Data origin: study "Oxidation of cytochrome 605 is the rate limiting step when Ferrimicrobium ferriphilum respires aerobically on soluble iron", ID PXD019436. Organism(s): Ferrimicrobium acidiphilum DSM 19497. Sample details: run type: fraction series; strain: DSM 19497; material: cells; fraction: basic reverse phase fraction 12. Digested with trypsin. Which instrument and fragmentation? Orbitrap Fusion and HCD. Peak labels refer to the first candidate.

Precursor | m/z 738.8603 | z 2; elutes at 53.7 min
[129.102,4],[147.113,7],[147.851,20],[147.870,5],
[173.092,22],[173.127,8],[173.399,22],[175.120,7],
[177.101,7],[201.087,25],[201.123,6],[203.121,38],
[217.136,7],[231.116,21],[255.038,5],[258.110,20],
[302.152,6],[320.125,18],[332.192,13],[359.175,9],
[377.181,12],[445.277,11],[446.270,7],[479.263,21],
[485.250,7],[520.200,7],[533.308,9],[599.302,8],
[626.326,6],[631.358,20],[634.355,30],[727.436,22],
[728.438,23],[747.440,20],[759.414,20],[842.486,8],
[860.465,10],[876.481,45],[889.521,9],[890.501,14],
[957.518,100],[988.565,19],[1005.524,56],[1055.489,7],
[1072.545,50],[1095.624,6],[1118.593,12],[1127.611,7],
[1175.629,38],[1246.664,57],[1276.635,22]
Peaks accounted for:
147.113 → y1+ +K
332.192 → y3+ +NA
445.277 → y4+ +L
631.358 → y5+ +W
759.414 → y6+ +Q
860.465 → y7+ +T
957.518 → y8+ +P
479.263 → y8++
1072.545 → y9+ +D
1276.635 → y11+ +GF
201.087 → b2+ +AE
258.110 → b3+ +G
520.200 → b5+ +FD
129.102 → y1-H2O+
201.123 → y2-NH3+
173.092 → a2+
320.125 → int. GFD
485.250 → int. WLNA
626.326 → int. PTQWL
Possible identities:
#1 AEGFDPTQWLNAK	firm, 99%
Modified residues: none; Calculated mass: 1475.7045 Da; Error: +1.1 ppm; Matched intensity: 41%; Cleavages seen: 10 of 12; Order not fixed by the main ion series: A1-E2, N11-A12
Probably mixed in: MVAGLEEITSGTLR [z=2] - y1+ 175.120, b2+ 231.116, b3+ 302.152, b4+ 359.175, y4+ 446.270, y5+ 533.308, y6+ 634.355, y7+ 747.440, y8+ 876.481, y9+ 1005.524, y11+ 1175.629, y12+ 1246.664